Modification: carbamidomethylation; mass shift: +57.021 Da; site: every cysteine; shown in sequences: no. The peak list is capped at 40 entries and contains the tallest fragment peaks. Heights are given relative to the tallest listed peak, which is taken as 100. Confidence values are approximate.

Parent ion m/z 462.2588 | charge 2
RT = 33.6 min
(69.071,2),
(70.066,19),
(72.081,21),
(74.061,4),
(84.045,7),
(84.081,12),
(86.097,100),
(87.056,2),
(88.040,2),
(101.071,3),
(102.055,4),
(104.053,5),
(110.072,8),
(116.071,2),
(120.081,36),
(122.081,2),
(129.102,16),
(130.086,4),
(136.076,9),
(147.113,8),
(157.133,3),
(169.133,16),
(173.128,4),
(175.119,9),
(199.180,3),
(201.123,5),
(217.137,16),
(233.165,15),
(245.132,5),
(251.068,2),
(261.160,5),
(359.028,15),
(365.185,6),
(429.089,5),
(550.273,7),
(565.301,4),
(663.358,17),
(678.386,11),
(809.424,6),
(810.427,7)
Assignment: IMLSISMK isolated at M+1 - 85%; alternatively LFLNNFR - 10%
Mods: none
Molecular formula: C40H75N9O11S2
Calculated mass: 921.5027 Da
Explained intensity: 47%
Backbone bonds with an ion: 5 of 7
Residues the ladder does not order: S4-I5, S6-M7
Identified fragments (top candidate):
(69.071,2) n/a,
(70.066,19) n/a,
(72.081,21) n/a,
(74.061,4) n/a,
(84.045,7) n/a,
(84.081,12) Imm-K-NH3,
(86.097,100) Imm-L/I,
(87.056,2) n/a,
(88.040,2) n/a,
(101.071,3) n/a,
(102.055,4) n/a,
(104.053,5) Imm-M,
(110.072,8) n/a,
(116.071,2) n/a,
(120.081,36) n/a,
(122.081,2) n/a,
(129.102,16) y1-H2O,
(130.086,4) y1-NH3,
(136.076,9) n/a,
(147.113,8) y1,
(157.133,3) n/a,
(169.133,16) n/a,
(173.128,4) n/a,
(175.119,9) n/a,
(199.180,3) n/a,
(201.123,5) n/a,
(217.137,16) a2,
(233.165,15) n/a,
(245.132,5) b2,
(251.068,2) n/a,
(261.160,5) n/a,
(359.028,15) n/a,
(365.185,6) y3,
(429.089,5) n/a,
(550.273,7) n/a,
(565.301,4) y5,
(663.358,17) n/a,
(678.386,11) y6,
(809.424,6) y7,
(810.427,7) y7 isotope

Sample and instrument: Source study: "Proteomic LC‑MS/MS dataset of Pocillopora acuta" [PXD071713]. Sample source (organism): Pocillopora acuta. The sample: material: whole larvae (pool of 10); time: stage 4 settler. Digested with trypsin. Fragmentation was carried out by HCD, with Q Exactive HF as the instrument.